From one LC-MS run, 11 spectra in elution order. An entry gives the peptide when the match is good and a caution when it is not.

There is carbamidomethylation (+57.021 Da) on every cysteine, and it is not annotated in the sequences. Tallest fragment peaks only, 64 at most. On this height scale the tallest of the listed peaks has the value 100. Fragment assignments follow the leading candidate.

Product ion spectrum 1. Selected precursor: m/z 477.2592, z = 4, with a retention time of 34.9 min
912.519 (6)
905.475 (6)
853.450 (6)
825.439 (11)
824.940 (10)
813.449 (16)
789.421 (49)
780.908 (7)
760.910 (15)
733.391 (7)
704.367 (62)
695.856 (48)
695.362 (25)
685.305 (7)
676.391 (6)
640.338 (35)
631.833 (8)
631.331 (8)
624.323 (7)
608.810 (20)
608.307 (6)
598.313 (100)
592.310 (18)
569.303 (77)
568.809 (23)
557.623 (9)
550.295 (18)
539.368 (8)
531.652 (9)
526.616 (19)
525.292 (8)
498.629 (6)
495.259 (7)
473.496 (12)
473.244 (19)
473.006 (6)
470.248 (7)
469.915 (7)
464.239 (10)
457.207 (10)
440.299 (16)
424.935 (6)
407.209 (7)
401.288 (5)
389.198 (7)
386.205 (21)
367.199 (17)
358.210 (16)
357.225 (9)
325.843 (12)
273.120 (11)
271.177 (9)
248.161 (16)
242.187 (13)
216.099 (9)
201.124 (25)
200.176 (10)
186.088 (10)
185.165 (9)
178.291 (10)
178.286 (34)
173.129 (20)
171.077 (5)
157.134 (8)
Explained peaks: a2 (173.129), int(GAG) (186.088), b2 (201.124), int(SGA) (216.099), y2 (248.161), int(SGAG) (273.120), a5 (358.210), b5 (386.205), y12+++ (469.915), y12+++ isotope (470.248), prec-NH3++++ (473.006), y9++ (525.292), y14+++ (526.616), y15+++ (550.295), y10++ (568.809), y16+++ (569.303), y17+++ (598.313), y11-H2O++ (631.331), y11-H2O++ isotope (631.833), y11++ (640.338), y6 (676.391), y12-H2O++ (695.362), y12-NH3++ (695.856), y12++ (704.367), y13++ (760.910), y14-NH3++ (780.908), y14++ (789.421), y7 (813.449), y15++ (824.940), y15++ isotope (825.439), y16++ (853.450), y8 (912.519)
Putative peptide: ISGAGIQE[Methyl]SHVHDVTITK [90%]
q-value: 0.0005; Protein: Inosine-5'-monophosphate dehydrogenase (guaB, P0ADG8); Position in protein: 462-479

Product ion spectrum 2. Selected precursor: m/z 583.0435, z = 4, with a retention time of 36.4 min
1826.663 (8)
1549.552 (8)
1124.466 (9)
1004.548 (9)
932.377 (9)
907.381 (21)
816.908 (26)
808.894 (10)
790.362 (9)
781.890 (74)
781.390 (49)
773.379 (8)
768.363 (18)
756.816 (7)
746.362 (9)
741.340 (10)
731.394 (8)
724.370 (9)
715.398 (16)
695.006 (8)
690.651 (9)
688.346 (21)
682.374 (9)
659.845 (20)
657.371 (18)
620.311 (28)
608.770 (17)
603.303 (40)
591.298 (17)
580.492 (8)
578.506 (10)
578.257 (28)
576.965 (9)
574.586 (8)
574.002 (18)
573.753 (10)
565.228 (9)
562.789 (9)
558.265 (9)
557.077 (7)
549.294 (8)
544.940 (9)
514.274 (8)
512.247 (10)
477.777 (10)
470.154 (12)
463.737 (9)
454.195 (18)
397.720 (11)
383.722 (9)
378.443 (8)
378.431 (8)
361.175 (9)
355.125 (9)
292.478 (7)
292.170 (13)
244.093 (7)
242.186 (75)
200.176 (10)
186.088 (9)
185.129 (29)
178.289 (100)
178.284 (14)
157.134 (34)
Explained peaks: b6++ (397.720), y8++ (454.195), y15+++ (558.265), b9++ (562.789), b10++ (591.298), b5 (657.371), y12++ (659.845), y13++ (688.346), y14++ (768.363), y8 (907.381)
Putative peptide: IRFPE[Methyl]HCGIGIKPCSEEGTK [25%] / IR[Methyl]FPEHCGIGIKPCSEEGTK [15%] / another sequence or form [60%]
Localization is not certain.

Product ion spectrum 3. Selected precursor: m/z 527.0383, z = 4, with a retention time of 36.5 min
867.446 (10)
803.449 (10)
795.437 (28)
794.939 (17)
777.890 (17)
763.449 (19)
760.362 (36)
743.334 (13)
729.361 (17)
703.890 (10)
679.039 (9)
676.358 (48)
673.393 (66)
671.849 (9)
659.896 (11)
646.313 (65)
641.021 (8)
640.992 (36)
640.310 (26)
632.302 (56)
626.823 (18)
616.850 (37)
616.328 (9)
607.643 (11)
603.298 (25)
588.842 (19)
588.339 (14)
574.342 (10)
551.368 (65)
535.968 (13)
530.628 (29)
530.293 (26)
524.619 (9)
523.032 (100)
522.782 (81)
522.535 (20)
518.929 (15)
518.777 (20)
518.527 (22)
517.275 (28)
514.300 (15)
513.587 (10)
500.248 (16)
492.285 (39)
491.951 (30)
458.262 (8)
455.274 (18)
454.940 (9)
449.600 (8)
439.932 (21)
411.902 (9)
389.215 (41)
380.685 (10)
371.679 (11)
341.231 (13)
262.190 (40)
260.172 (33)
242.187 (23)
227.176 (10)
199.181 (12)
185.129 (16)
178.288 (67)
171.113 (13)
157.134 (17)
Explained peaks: a2 (157.134), int(GL) (171.113), b2 (185.129), b3 (341.231), y6-H2O++ (371.679), y6++ (380.685), y3 (389.215), b13+++ (491.951), b13+++ isotope (492.285), y4-NH3 (500.248), y4 (517.275), y13+++ (518.929), prec-H2O++++ (522.535), prec-NH3++++ (522.782), prec-NH3++++ isotope (523.032), b14+++ (530.293), b14+++ isotope (530.628), b5 (551.368), b10++ (588.339), b10++ isotope (588.842), b11++ (616.850), y5 (632.302), y11++ (671.849), b12++ (673.393), y12++ (729.361), y6-NH3 (743.334), y6 (760.362), b7 (763.449), y13++ (777.890), b14++ (794.939), b14++ isotope (795.437)
Putative peptide: ALRPLPDKFHGLQDQE[Methyl]AR [55%] / ALRPLPDKFHGLQDQEAR[Methyl] [35%]
Localization is not certain.
Protein: Lysine--tRNA ligase (lysS, Q8XD57); Position in protein: 149-166

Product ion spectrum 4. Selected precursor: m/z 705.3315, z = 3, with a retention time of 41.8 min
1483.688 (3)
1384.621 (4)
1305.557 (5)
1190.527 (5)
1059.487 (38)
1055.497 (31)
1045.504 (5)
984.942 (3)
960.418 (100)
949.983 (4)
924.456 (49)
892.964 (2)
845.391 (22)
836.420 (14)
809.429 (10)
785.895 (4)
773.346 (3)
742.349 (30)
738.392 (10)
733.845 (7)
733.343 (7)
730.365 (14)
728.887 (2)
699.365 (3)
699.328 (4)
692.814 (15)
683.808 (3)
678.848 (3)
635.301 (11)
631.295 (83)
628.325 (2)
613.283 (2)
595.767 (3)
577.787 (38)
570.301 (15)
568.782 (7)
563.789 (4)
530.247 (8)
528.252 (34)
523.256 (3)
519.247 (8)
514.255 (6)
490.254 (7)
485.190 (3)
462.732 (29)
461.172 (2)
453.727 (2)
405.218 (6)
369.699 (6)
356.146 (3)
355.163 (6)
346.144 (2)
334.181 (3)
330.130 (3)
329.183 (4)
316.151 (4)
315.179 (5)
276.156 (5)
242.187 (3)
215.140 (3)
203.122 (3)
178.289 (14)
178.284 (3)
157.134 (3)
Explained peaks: y2 (276.156), b3 (315.179), y5++ (316.151), int(VDD) (330.130), b7++ (334.181), int(DMV) (346.144), int(PAAD) (355.163), int(PEE) (356.146), b8++ (369.699), b9++ (405.218), b10-H2O++ (453.727), int(DMVD) (461.172), b10++ (462.732), int(PEEE) (485.190), b11-H2O++ (519.247), b11++ (528.252), y9++ (530.247), b12-H2O++ (568.782), b6 (570.301), b12++ (577.787), y10++ (595.767), y5-H2O (613.283), y5 (631.295), b13++ (635.301), b14-H2O++ (683.808), b14++ (692.814), prec-H2O+++ (699.328), y6 (730.365), b15-H2O++ (733.343), b15-H2O++ isotope (733.845), b8 (738.392), b15++ (742.349), b9 (809.429), y7 (845.391), b10 (924.456), y8 (960.418), b11 (1055.497), y9 (1059.487), y10 (1190.527), y11 (1305.557), b14 (1384.621), b15 (1483.688)
Putative peptide: SARPGTPAADMVDDVPEEEK [99%]
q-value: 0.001; Protein: tRNA-2-methylthio-N(6)-dimethylallyladenosine synthase (miaB, P0AEI3); Position in protein: 339-358

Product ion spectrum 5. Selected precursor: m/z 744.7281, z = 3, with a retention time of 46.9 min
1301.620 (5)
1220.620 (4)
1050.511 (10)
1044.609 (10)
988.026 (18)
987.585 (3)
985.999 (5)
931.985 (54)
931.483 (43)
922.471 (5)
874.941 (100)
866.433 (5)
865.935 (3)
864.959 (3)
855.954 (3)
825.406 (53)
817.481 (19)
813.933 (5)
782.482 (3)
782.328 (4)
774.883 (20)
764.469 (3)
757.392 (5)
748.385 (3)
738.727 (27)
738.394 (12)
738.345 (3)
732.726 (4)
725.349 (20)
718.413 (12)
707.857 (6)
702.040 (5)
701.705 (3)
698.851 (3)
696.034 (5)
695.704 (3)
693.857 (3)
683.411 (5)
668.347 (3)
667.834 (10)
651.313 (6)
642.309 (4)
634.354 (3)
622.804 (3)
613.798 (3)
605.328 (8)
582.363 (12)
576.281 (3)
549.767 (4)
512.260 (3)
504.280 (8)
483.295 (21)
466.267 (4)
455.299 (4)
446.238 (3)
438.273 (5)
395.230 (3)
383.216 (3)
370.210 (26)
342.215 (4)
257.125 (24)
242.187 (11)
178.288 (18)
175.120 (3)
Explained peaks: y1 (175.120), b3 (257.125), a4 (342.215), b4 (370.210), y3 (383.216), a5 (455.299), b5-NH3 (466.267), b5 (483.295), y4 (512.260), b6 (582.363), y13++ (667.834), y6 (668.347), b7 (683.411), y20+++ (701.705), y20+++ isotope (702.040), y14++ (725.349), prec-H2O+++ (738.394), prec-H2O+++ isotope (738.727), b8-H2O (764.469), y15++ (774.883), b8 (782.482), y16++ (825.406), y17-H2O++ (865.935), y17-NH3++ (866.433), y17++ (874.941), y18-H2O++ (922.471), y18++ (931.483), y18++ isotope (931.985), y19++ (988.026), y10 (1050.511), y12 (1220.620)
Putative peptide: GAQLIVTVDNGISSHAGVEHAR via the M+1 peak [99%]
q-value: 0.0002; Protein: Single-stranded-DNA-specific exonuclease RecJ (recJ, P21893); Position in protein: 129-150

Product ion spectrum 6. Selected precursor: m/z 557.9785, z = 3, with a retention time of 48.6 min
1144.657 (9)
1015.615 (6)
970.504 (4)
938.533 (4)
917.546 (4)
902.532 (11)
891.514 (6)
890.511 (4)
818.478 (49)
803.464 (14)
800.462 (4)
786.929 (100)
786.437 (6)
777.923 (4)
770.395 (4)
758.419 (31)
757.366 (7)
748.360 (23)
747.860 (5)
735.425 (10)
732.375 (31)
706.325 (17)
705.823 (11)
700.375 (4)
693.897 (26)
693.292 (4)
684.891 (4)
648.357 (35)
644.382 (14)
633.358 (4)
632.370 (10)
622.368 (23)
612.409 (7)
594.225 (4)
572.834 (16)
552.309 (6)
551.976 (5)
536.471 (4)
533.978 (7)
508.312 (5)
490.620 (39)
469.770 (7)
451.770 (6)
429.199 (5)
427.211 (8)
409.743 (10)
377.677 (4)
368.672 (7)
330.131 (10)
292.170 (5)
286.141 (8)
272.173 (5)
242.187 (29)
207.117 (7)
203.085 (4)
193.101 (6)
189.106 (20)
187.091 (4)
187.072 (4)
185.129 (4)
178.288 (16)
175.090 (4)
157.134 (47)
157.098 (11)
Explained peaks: b2 (157.098), b3 (286.141), int(GEE[Methyl]) (330.131), b4 (429.199), y8++ (451.770), y9++ (508.312), prec-H2O+++ (551.976), prec-H2O+++ isotope (552.309), y10++ (572.834), y11++ (622.368), y5 (633.358), y12-H2O++ (684.891), y12++ (693.897), y13++ (758.419), b7 (770.395), y14-H2O++ (777.923), y7-NH3 (786.437), y14++ (786.929), y7 (803.464), y8 (902.532), y9 (1015.615), y10 (1144.657)
Putative peptide: VGEE[Methyl]VEIVGIKETQK [90%]
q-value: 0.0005; Protein: Elongation factor Tu (tufA, P0A6N3); Position in protein: 239-253

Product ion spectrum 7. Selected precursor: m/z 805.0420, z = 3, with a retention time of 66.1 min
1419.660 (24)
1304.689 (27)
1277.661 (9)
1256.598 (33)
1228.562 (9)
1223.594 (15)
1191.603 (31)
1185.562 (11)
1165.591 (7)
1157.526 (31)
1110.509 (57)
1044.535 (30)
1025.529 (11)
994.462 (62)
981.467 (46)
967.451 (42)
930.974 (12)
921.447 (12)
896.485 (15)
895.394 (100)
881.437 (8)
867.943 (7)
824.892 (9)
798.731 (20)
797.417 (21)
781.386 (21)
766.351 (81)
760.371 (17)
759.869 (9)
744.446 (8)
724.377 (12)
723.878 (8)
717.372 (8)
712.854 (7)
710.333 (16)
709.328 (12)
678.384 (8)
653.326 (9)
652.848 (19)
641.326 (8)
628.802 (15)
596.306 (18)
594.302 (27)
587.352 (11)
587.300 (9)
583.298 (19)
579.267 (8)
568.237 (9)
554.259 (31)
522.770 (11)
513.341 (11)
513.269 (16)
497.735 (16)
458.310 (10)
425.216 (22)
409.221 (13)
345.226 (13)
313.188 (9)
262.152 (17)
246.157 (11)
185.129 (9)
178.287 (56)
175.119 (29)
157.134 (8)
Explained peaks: a2 (157.134), y1 (175.119), b2 (185.129), y2 (246.157), b3 (313.188), y3 (409.221), y9++ (497.735), b5 (513.269), y10++ (579.267), y5 (594.302), b6 (641.326), y6 (709.328), y7 (766.351), b8 (797.417), y8 (895.394), b9 (896.485), y9 (994.462), b10 (1025.529), y10 (1157.526), b11 (1185.562), y11 (1228.562), b12 (1256.598), b13 (1419.660)
Putative peptide: ALQGE[Methyl]QGVVECAYVEGDGQYAR [85%] / another sequence or form [15%]
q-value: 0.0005; Protein: Malate dehydrogenase (mdh, P61891); Position in protein: 241-262

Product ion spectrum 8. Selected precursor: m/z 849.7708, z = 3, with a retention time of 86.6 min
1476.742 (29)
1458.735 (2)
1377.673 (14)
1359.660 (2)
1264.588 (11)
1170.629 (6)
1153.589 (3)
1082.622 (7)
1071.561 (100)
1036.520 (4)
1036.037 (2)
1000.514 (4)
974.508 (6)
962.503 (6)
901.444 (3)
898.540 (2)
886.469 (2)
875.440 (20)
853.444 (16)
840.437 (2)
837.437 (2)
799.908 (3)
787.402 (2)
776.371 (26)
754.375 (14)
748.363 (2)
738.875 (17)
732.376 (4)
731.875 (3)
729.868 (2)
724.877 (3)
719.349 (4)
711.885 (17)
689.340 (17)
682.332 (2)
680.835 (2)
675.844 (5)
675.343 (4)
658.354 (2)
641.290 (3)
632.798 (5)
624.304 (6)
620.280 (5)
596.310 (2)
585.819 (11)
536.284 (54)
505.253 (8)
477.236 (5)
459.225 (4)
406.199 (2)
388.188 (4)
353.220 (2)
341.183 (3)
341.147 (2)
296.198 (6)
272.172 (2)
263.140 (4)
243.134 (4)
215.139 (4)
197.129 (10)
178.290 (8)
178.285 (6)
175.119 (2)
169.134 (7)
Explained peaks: int(VP-CO) (169.134), y1 (175.119), int(VP) (197.129), a2 (215.139), b2 (243.134), int(VPV) (296.198), int(PDK) (341.183), int(PVVG) (353.220), b3-H2O (388.188), b3 (406.199), b4-H2O (459.225), b4 (477.236), y4 (505.253), y10++ (536.284), y11++ (585.819), a5 (596.310), y5 (620.280), b5 (624.304), b11++ (632.798), int(PDKQN[Deamidated]G) (641.290), b12++ (689.340), y6 (719.349), b13-H2O++ (729.868), b13++ (738.875), y7 (776.371), b14++ (787.402), y8 (875.440), b16++ (886.469), y18++ (962.503), y9 (974.508), y19++ (1036.037), y10 (1071.561), y11 (1170.629), b11 (1264.588), b12-H2O (1359.660), b12 (1377.673), b13-H2O (1458.735), b13 (1476.742)
Putative peptide: EIYAFPDKQN[Deamidated]GIVPVVGVDGWSR [90%] / EIYAFPDKQ[Deamidated]NGIVPVVGVDGWSR [10%]
Localization is not certain.

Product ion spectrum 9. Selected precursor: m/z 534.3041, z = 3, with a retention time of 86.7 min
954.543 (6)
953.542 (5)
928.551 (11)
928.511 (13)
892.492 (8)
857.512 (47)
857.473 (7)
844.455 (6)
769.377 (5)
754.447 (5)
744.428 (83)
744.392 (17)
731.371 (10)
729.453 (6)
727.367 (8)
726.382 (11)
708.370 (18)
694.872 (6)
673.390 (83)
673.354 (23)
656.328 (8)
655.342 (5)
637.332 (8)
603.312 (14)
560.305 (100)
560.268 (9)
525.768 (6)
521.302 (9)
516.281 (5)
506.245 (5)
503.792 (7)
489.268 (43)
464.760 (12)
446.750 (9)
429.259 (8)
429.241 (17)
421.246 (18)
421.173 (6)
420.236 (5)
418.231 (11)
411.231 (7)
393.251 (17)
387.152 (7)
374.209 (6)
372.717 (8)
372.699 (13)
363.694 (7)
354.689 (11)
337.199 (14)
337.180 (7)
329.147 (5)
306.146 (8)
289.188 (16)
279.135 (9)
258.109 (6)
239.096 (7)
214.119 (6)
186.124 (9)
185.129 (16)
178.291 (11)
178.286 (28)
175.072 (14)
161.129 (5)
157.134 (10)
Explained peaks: none
Putative peptide: none found

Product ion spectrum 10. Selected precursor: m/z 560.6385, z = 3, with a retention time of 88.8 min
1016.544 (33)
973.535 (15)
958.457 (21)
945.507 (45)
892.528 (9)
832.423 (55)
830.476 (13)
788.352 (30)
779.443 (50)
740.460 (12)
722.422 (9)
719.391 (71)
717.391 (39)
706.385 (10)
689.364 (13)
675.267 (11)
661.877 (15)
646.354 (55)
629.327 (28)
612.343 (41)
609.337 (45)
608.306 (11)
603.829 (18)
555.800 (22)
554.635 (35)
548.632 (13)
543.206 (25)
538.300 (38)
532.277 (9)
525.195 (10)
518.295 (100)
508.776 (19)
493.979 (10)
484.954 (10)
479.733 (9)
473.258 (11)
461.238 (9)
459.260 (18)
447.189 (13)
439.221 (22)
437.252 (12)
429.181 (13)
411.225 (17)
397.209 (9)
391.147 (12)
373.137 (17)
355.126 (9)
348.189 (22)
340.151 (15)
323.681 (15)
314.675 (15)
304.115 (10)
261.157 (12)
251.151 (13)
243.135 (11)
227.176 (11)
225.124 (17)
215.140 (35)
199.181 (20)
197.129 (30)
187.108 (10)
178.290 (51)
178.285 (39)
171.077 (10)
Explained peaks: a2 (215.140), b2-H2O (225.124), b2 (243.135), int(LH) (251.151), y2 (261.157), y6-H2O++ (314.675), y6++ (323.681), b3-H2O (340.151), y3 (348.189), b4-H2O (439.221), b8-H2O++ (473.258), b9-H2O++ (508.776), y5 (518.295), prec-H2O+++ (554.635), y10++ (555.800), y11-NH3++ (603.829), y11++ (612.343), y6-NH3 (629.327), y6 (646.354), y12++ (661.877), b6-H2O (689.364), y7 (717.391), y13++ (719.391), y8 (830.476), b7-H2O (832.423), b8-H2O (945.507), y9 (973.535), b9-H2O (1016.544)
Putative peptide: ELDVLHE[Methyl]LAQGLSNK [90%]
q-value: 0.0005; Protein: Nitrate/nitrite response regulator protein NarP (narP, P31802); Position in protein: 158-172

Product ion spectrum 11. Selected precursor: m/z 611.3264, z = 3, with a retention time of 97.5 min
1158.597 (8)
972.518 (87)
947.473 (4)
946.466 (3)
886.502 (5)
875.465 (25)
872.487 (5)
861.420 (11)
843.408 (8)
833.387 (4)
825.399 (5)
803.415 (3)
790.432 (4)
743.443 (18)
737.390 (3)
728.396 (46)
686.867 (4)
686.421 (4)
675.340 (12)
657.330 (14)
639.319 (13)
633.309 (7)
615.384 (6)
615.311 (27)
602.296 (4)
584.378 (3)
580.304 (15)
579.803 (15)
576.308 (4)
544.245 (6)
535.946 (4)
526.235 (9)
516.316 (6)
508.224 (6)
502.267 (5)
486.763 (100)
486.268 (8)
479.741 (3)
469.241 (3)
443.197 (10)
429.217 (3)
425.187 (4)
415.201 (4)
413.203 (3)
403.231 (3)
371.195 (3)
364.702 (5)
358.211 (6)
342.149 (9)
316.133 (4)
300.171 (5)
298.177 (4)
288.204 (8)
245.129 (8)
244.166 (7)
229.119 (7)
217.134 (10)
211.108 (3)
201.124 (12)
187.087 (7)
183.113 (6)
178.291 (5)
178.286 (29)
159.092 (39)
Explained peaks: y2 (288.204), y3 (403.231), y4 (516.316), y5 (615.384), y6 (686.421), y7 (743.443), b7 (833.387), y8 (886.502), b8 (946.466)
Putative peptide: ERAEISM[Oxidation]LE[Methyl]GAVLDIR [35%] / another sequence or form [65%]

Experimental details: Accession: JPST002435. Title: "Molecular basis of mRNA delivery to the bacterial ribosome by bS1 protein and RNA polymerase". Source organism: Escherichia coli. Whole-cell cross-linking of E. coli, RpoB pull-down, digestion, peptide size-exclusion chromatography fractionation; LC-MS/MS on Orbitrap Fusion Lumos. Sample details: fraction: peptide SEC fraction 9. Proteins were cut into peptides with trypsin. Instrument: Orbitrap Fusion Lumos, HCD.